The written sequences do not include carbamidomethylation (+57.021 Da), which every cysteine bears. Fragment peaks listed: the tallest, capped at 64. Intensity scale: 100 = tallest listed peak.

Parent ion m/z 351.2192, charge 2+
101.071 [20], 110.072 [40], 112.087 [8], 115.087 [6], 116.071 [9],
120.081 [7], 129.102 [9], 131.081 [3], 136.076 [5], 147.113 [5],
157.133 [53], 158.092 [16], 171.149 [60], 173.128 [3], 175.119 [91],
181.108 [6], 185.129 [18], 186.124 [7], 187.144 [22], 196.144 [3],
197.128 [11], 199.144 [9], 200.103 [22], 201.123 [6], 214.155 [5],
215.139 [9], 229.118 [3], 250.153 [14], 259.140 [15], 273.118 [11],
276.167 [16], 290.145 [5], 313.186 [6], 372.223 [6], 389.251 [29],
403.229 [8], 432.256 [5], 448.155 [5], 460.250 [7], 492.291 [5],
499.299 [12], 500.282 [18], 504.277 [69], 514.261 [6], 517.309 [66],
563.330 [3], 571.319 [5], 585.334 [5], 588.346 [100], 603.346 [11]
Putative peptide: LAAGLTR - confident, 98%
Mods: none | Error: +1.0 ppm | Observed mass: 700.424 Da | Specificity: one end was not made by the enzyme | Residues whose order the peaks leave open: A3-G4
Annotation: [(175.119, "y1 +R"), (276.167, "y2 +T"), (389.251, "y3 +L"), (517.309, "y5 +AG"), (588.346, "y6 +A"), (185.129, "b2 +LA"), (313.186, "b4 +AG"), (158.092, "y1-NH3"), (259.140, "y2-NH3"), (372.223, "y3-NH3"), (499.299, "y5-H2O"), (500.282, "y5-NH3"), (250.153, "y5-H2O++"), (571.319, "y6-NH3"), (157.133, "a2"), (187.144, "int(LT-CO)"), (197.128, "int(LT-H2O)"), (200.103, "int(AAG)"), (215.139, "int(LT)"), (112.087, "imm(R-NH3)")]

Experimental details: Taxon: Synechococcus elongatus PCC 7942 = FACHB-805. Peptides were generated by digestion with trypsin. Instrument = Q Exactive.